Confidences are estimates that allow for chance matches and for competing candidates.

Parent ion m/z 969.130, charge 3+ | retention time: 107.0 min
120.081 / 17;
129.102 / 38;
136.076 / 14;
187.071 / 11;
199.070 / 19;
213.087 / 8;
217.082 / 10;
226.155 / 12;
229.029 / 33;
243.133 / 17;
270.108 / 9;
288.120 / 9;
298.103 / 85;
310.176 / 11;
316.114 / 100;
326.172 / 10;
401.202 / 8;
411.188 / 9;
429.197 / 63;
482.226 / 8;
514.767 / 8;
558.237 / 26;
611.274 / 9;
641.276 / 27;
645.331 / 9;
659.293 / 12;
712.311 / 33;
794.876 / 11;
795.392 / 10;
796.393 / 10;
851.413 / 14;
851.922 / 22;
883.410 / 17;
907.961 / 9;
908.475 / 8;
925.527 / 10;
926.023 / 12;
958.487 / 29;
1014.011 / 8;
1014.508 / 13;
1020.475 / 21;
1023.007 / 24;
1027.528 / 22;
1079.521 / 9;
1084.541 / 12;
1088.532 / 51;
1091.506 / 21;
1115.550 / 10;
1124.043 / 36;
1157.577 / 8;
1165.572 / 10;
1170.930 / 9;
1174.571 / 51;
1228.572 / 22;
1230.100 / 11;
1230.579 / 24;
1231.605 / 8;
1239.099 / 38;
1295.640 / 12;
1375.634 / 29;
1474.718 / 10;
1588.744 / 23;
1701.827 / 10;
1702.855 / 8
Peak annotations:
* 316.114 = b3+
* 298.103 = b3-H2O+
* 429.197 = b4+
* 1088.532 = y19++
* 1174.571 = y21++
* 1239.099 = y22++
* 1124.043 = y20++
* 712.311 = b7-H2O+
* 958.487 = y17++
* 1375.634 = y12+
* 641.276 = b6-H2O+
* 558.237 = b5+
* 1230.579 = y22-NH3++
* 1023.007 = y18++
* 1588.744 = y14+
* 1228.572 = y11+
* 851.922 = y15++ M+1
* 1020.475 = y9+
* 1091.506 = y10+
* 199.070 = SE-H2O internal
* 883.410 = y8+
* 243.133 = EL internal
* 120.081 = immonium F
* 851.413 = y15++
* 136.076 = immonium Y
* 1014.508 = y18-NH3++
* 1295.640 = y23++
* 659.293 = b6+
* 1230.100 = y22-H2O++
* 187.071 = b2+
* 310.176 = y2+
* 794.876 = y14++
* 1115.550 = y20-NH3++
* 1165.572 = y21-H2O++
* 1701.827 = y15+
* 1474.718 = y13+
* 217.082 = SE internal
* 796.393 = y7+
* 907.961 = y16++
* 288.120 = a3+
* 611.274 = y5+
* 411.188 = b4-H2O+
* 1079.521 = y19-H2O++
* 482.226 = y4+
* 1014.011 = y18-H2O++
* 401.202 = a4+
Interpretation: [Acetyl]-GSELETAMETLINVFHAHSGKEGDKY
Chance of being right: 0.99
Alternatives: none
Formula: C126H193N33O44S | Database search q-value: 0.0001 | Source protein: Protein S100-A1 (S100A1, P23297) | Protein positions: 2-27 | Neutral mass: 2904.368 Da | Residues the ladder does not order: G1-S2, G20-K21, G23-D24, K25-Y26

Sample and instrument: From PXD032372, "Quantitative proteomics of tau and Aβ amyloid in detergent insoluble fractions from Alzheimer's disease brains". The sample was prepared from Homo sapiens. Recorded for this sample: material: frontal cortex; clinical group: Alzheimer's disease. Protease used: Lys-N. The fragmentation method was HCD, and the measurements were made on Orbitrap Eclipse.